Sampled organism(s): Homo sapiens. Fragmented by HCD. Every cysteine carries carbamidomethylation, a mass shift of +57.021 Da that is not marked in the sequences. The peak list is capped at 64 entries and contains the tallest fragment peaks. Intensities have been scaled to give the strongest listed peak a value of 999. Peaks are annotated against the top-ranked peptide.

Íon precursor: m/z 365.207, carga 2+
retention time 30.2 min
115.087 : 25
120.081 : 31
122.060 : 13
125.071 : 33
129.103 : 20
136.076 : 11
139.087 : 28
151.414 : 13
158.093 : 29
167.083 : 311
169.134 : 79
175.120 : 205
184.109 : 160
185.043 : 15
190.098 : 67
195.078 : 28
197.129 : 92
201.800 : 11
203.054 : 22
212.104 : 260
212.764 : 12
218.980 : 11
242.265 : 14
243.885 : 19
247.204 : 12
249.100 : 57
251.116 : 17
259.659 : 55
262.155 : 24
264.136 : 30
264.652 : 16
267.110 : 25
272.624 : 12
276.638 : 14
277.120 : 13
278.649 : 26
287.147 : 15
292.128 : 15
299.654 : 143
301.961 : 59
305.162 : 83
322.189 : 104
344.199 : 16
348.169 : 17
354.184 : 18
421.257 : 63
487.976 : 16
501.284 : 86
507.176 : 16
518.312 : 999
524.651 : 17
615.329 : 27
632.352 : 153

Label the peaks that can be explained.
y1+	175.120
y2+	322.189
y3+	421.257
y4+	518.312
y4++	259.659
y5+	632.352
b2+	212.104
y1-NH3+	158.093
y2-NH3+	305.162
y4-NH3+	501.284
y5-NH3+	615.329
b2-NH3+	195.078
b3-NH3+	292.128
a2+	184.109
internal PV-CO	169.134
internal PV	197.129
internal PVF	344.199
imm F	120.081

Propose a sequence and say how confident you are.
1. PNPVFR (0.99)